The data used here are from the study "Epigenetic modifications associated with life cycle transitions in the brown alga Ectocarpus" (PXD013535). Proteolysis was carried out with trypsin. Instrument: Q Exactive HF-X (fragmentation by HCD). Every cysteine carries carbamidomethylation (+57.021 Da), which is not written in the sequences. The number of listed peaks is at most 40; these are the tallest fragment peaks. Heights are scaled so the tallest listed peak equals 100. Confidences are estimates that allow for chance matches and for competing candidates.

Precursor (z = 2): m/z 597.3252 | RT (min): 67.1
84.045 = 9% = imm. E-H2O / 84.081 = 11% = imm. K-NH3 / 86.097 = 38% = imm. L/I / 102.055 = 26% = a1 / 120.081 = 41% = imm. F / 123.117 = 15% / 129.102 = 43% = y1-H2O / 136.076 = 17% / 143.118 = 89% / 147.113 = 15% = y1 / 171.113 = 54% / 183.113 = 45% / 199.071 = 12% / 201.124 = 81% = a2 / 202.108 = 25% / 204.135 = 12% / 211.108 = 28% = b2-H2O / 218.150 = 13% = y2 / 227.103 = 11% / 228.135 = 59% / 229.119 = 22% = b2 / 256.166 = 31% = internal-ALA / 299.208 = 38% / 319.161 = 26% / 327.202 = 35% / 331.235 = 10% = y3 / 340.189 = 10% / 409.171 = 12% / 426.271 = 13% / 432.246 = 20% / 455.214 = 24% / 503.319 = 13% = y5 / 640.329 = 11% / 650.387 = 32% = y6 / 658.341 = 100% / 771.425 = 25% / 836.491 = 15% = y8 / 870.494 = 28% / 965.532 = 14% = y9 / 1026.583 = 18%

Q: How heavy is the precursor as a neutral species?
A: Neutral mass = 2 × (m/z − 1.00728) = 1192.636 Da.

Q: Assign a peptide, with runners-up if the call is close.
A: EVESVFTALAK
Probability correct: 99%
Competing matches: nothing close

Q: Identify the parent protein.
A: Uncharacterized protein (Esi_0161_0022, D7FLT4), residues 11 to 21.

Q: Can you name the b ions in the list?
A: b2.